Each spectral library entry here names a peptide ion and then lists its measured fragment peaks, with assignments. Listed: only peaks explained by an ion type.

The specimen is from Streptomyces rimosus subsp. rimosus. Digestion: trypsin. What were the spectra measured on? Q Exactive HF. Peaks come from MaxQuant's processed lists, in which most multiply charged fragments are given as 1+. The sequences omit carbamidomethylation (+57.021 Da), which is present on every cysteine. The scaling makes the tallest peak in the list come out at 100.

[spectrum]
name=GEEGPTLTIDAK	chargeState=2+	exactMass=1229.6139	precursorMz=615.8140
86.097; 70 = immonium L/I
102.056; 31 = immonium E
127.087; 6 = internal GP-CO
129.103; 27 = y1-H2O
130.087; 9 = y1-NH3
147.113; 27 = y1
155.082; 6 = internal GP
159.077; 87 = a2
169.061; 6 = b2-H2O
171.113; 13 = internal PT-CO
187.072; 100 = b2
199.108; 8 = internal PT
201.124; 8 = y2-NH3
215.140; 10 = internal TL
218.150; 39 = y2
298.105; 9 = b3-H2O
316.115; 9 = b3
333.177; 30 = y3
446.262; 17 = y4
547.310; 60 = y5
641.355; 13 = internal PTLTID
660.394; 29 = y6
761.447; 17 = y7
858.495; 57 = y8
915.516; 55 = y9
1026.546; 9 = y10-H2O
1044.557; 19 = y10
Confidence: firm

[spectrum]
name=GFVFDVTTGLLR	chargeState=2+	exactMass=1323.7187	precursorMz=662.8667
112.087; 1 = immonium R-NH3
120.081; 33 = immonium F
158.092; 1 = y1-NH3
173.129; 1 = internal VT-CO
175.119; 16 = y1
177.103; 44 = a2
201.124; 2 = internal VT
205.098; 67 = b2
219.150; 14 = internal FV-CO
235.107; 2 = internal FD-CO
247.144; 6 = internal FV
263.103; 7 = internal FD
271.177; 3 = y2-NH3
272.159; 1 = internal TGL
288.203; 4 = y2
304.166; 27 = b3
316.152; 2 = internal DVT
362.172; 12 = internal VFD
401.288; 2 = y3
441.284; 1 = y4-NH3
458.309; 13 = y4
538.270; 1 = a5
542.336; 1 = y5-NH3
548.253; 1 = b5-H2O
559.358; 18 = y5
566.260; 2 = b5
642.393; 1 = y6-H2O
643.378; 1 = y6-NH3
660.405; 53 = y6
759.473; 52 = y7
856.489; 3 = y8-H2O
874.500; 74 = y8
1003.565; 2 = y9-H2O
1021.569; 100 = y9
1120.638; 15 = y10
Confidence: firm